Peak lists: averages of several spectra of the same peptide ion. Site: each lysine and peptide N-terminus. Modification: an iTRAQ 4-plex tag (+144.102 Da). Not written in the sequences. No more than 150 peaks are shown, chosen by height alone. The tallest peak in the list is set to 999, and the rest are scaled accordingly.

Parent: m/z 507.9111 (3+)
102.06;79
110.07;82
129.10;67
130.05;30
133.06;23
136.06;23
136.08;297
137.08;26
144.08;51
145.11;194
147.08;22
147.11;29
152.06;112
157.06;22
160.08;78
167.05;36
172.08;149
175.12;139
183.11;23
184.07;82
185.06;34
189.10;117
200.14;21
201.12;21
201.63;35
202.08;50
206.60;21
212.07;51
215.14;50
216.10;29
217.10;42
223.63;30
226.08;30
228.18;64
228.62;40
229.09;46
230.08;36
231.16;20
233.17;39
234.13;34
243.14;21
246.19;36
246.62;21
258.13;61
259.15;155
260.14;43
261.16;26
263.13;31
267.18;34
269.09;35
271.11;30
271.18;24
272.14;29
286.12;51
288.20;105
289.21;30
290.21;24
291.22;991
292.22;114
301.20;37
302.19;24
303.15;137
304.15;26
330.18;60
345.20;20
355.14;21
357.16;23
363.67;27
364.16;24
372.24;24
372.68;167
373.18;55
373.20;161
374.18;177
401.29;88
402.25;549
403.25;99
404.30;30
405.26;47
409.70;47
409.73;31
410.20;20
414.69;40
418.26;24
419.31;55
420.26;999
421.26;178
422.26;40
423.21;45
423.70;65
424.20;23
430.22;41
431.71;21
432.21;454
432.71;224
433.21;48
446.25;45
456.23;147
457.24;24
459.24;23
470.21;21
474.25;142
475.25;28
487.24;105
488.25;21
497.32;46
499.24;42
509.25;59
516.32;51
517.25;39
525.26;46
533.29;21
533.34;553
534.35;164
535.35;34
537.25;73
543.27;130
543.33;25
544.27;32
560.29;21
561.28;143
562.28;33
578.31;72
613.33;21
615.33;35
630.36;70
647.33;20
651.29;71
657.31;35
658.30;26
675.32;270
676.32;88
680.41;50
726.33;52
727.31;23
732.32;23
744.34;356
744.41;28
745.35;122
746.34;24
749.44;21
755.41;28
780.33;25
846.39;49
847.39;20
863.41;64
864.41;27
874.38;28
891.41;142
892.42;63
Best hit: NNTSNS(ph)FLEK
Reliability: 98%
Modifications: phosphorylation on S6 | Elemental formula: C56[13C]6H101N16[15N]2O24P | Share of listed intensity explained: 55% | Order taken from the database: none
Peak annotations: 102.06: immonium E, 145.11: tag ion, 184.07: internal SN-H2O, 201.63: y2-H2O^2+, 202.08: internal SN, 215.14: internal LE-CO, 216.10: internal NT, 231.16: a1, 233.17: internal FL-CO, 243.14: internal LE, 259.15: b1, 261.16: internal FL, 267.18: y3^2+, 291.22: y1, 292.22: y1 M+1, 345.20: a2, 373.20: b2, 402.25: y2-H2O, 403.25: y2-H2O M+1, 420.26: y2, 421.26: y2 M+1, 422.26: y2 M+2, 446.25: a3, 456.23: b3-H2O, 457.24: b3-H2O M+1, 474.25: b3, 475.25: b3 M+1, 516.32: y3-NH3, 533.29: a4, 533.34: y3, 534.35: y3 M+1, 535.35: y3 M+2, 543.27: b4-H2O, 544.27: b4-H2O M+1, 561.28: b4, 562.28: b4 M+1, 647.33: a5, 657.31: b5-H2O, 658.30: b5-NH3, 675.32: b5, 676.32: b5 M+1, 680.41: y4, 744.34: b6-H3PO4, 745.35: b6-H3PO4 M+1, 746.34: b6-H3PO4 M+2, 749.44: y5-H3PO4, 891.41: b7-H3PO4, 892.42: b7-H3PO4 M+1

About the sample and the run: Sample species: Plasmodium falciparum. Spectra were acquired by HCD fragmentation.